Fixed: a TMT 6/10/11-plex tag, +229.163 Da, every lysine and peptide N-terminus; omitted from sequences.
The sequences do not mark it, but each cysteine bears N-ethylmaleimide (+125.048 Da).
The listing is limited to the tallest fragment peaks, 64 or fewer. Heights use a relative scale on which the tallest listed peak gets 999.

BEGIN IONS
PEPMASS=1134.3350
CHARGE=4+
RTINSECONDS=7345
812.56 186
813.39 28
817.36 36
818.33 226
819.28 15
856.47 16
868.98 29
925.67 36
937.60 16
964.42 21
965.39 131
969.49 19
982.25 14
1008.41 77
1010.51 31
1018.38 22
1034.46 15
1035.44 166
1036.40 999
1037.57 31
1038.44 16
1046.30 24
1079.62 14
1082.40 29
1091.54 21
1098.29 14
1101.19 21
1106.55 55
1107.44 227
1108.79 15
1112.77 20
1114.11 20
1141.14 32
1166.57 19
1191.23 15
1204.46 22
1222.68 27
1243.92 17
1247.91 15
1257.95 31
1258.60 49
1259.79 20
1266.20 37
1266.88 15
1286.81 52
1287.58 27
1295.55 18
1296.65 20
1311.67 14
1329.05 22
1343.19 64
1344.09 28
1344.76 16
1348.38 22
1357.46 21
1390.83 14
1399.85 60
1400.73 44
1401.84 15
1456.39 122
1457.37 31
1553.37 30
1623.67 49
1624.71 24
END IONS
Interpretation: no reliable match
Measured neutral mass: 4533.311 Da

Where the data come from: The origin of the sample is Mus musculus. Proteins were proteolysed with trypsin. MS2 spectra: CID, acquired on LTQ Orbitrap Velos. Expect fragment mass errors of up to 0.5 m/z.